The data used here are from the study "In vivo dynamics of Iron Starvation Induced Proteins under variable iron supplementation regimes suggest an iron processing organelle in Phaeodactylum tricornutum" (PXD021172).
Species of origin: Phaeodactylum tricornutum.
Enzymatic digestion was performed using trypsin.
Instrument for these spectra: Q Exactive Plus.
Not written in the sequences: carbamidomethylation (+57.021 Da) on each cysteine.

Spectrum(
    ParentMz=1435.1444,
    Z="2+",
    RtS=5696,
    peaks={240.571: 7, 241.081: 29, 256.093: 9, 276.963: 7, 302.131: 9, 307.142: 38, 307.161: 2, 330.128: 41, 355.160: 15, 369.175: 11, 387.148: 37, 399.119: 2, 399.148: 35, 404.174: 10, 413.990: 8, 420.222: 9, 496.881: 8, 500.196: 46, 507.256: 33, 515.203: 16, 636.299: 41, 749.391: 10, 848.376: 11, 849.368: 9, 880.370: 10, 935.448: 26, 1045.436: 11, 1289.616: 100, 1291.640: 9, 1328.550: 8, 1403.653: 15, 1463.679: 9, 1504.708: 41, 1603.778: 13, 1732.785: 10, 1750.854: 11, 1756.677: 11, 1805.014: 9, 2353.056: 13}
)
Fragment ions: 1289.616 y(10), 500.196 b(5)-H2O, 330.128 b(3), 636.299 y(5), 1504.708 y(12), 307.142 y(2), 387.148 internal-PSSD, 399.148 b(4)-H2O, 507.256 y(4), 241.081 b(2)-H2O, 935.448 y(7), 515.203 internal-PSSDQ, 1403.653 y(11), 355.160 internal-PEQ, 1603.778 y(13), 1750.854 y(14), 749.391 y(6), 420.222 y(3), 302.131 a(3)
Proposed peptides:
1. (ac)-TDASTPSSDQSFVTNPEQWLESLCK (99%)
Molecular formula: C122H185N31O47S | Precursor mass error: -0.6 ppm | Explained intensity: 77% | Protein match: Uncharacterized protein (PTTT1_LOCUS38436, A0A8J9TBB1) | Protein positions: 2-26 | Observed mass: 2868.274 Da | Residues the ladder does not order: T1-A3, S4-S11, P16-Q18, C24-K25